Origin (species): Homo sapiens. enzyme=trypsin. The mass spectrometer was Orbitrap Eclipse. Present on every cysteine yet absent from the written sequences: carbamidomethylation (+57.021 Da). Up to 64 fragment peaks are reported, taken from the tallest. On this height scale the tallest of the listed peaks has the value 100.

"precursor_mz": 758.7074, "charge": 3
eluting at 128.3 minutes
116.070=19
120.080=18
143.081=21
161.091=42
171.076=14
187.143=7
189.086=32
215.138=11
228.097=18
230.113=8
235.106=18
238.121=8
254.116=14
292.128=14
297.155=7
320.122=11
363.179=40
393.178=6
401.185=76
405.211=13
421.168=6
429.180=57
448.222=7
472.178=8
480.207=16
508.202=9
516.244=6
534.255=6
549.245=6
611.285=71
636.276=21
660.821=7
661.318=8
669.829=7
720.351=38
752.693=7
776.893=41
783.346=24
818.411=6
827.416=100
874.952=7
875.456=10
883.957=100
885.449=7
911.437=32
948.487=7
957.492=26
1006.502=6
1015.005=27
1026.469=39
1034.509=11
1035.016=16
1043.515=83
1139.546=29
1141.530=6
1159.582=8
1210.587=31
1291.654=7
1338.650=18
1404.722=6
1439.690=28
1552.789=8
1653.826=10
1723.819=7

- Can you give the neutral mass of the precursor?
  The calculation (m/z − 1.00728) × 3 returns 2273.100 Da.

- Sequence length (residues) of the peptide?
  Peptide length = 21 residues.

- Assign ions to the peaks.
  363.179 → y3 +GMR
549.245 → y5 +AD
636.276 → y6 +S
783.346 → y7 +F
911.437 → y8 +K
1026.469 → y9 +D
1139.546 → y10 +I
1210.587 → y11 +A
1338.650 → y12 +Q
669.829 → y12^2
1439.690 → y13 +T
720.351 → y13^2
1552.789 → y14 +L
776.893 → y14^2
1653.826 → y15 +T
827.416 → y15^2
883.957 → y16^2 +L
957.492 → y17^2 +F
1015.005 → y18^2 +N(deam)
1043.515 → y19^2 +G
189.086 → b2 +ST
508.202 → b5 +GN(deam)F
660.821 → y12-H2O^2
661.318 → y12-NH3^2
818.411 → y15-H2O^2
874.952 → y16-H2O^2
948.487 → y17-H2O^2
1034.509 → y19-H2O^2
171.076 → b2-H2O
228.097 → b3-H2O
161.091 → a2
480.207 → a5
187.143 → int. LT-CO
215.138 → int. LT
230.113 → int. TQ
235.106 → int. FS
320.122 → int. GN(deam)F
421.168 → int. TGN(deam)F
120.080 → imm F
875.456 → y16-H2O^2 isotope
1035.016 → y19-H2O^2 isotope

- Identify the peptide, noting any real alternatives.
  {"STGN(deam)FLTLTQAIDKFSADGMR": "99%"}

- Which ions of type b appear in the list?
  b2 and b5.